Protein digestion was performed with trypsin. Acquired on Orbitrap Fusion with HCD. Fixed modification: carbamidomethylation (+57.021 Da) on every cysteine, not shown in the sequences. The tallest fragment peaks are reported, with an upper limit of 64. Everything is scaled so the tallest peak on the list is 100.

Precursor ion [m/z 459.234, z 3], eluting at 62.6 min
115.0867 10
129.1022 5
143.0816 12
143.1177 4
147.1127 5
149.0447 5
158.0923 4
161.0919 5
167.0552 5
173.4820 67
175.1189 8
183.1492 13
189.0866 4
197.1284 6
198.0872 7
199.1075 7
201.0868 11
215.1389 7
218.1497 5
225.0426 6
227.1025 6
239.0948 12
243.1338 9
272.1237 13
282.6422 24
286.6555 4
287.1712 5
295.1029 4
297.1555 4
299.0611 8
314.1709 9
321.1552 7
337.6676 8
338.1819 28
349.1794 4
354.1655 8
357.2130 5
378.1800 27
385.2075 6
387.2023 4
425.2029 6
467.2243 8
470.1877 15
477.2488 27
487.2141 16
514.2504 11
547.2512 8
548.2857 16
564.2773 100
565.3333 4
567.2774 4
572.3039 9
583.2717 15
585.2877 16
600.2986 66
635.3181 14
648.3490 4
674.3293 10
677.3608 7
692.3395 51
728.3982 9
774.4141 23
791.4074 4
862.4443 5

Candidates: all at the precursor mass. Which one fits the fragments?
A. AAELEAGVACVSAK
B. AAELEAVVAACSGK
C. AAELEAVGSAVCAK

C
b and y ion matches: 12 for A, 9 for B and 14 for C.

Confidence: almost certain
Ions assigned:
- 147.1127: y1 +K
- 218.1497: y2 +A
- 378.1800: y3 +C
- 477.2488: y4 +V
- 548.2857: y5 +A
- 635.3181: y6 +S
- 692.3395: y7 +G
- 791.4074: y8 +V
- 862.4443: y9 +A
- 143.0816: b2 +AA
- 272.1237: b3 +E
- 385.2075: b4 +L
- 514.2504: b5 +E
- 585.2877: b6 +A
- 129.1022: y1-H2O
- 674.3293: y7-H2O
- 337.6676: y7-H2O(2+)
- 387.2023: y8-H2O(2+)
- 567.2774: b6-H2O
- 115.0867: a2
- 357.2130: a4
- 314.1709: AEL internal
Likely also present: KDENIPLPEYR (3+, m/z 458.57): y1 175.1189, y2 338.1819, y3 467.2243, b4 487.2141, y4 564.2773, b5 600.2986, y5 677.3608, y6 774.4141